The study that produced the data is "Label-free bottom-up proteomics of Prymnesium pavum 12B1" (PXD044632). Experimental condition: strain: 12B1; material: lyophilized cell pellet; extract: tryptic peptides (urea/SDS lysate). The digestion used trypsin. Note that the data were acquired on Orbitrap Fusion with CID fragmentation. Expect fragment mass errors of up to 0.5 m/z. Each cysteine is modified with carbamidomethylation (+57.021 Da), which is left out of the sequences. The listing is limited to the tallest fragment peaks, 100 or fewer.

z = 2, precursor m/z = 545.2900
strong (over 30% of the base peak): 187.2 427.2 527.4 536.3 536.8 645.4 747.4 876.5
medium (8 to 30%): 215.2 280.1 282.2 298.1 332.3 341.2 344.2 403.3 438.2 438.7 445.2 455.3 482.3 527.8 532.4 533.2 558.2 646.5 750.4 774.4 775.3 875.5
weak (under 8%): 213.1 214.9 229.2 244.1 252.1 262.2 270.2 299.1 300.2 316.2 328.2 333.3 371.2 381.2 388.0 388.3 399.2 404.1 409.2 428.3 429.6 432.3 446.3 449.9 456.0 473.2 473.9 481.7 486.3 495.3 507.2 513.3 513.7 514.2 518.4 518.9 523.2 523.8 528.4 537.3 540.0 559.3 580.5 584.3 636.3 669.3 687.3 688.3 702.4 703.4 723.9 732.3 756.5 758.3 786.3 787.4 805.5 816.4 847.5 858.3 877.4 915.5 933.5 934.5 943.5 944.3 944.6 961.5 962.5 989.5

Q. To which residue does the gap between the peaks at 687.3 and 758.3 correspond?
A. The gap equals 71.0 and corresponds to alanine (A), which has a residue mass of 71.0.

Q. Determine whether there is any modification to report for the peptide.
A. Yes, formylation on the N-terminus.

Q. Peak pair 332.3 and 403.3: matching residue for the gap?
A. The step is 71.0; alanine (A) has residue mass 71.0 and matches it.

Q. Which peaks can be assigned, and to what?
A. {"187.2": "a2", "215.2": "b2", "298.1": "b3-H2O", "316.2": "b3", "332.3": "y3", "403.3": "y4", "404.1": "y4 13C", "427.2": "b4-H2O", "428.3": "b4-H2O 13C", "438.2": "y8++", "445.2": "b4", "446.3": "b4 13C", "532.4": "y5", "533.2": "y5 13C", "536.3": "prec-H2O++", "558.2": "b5", "559.3": "b5 13C", "645.4": "y6", "646.5": "y6 13C", "669.3": "b6-H2O", "687.3": "b6", "756.5": "y7-H2O", "758.3": "b7", "774.4": "y7", "775.3": "y7 13C", "875.5": "y8", "943.5": "b9"}

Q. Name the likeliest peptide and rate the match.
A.
  (+27.99)-VSTEIEAGKK, probability 85%

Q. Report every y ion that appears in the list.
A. y3, y4, y5, y6, y7 and y8.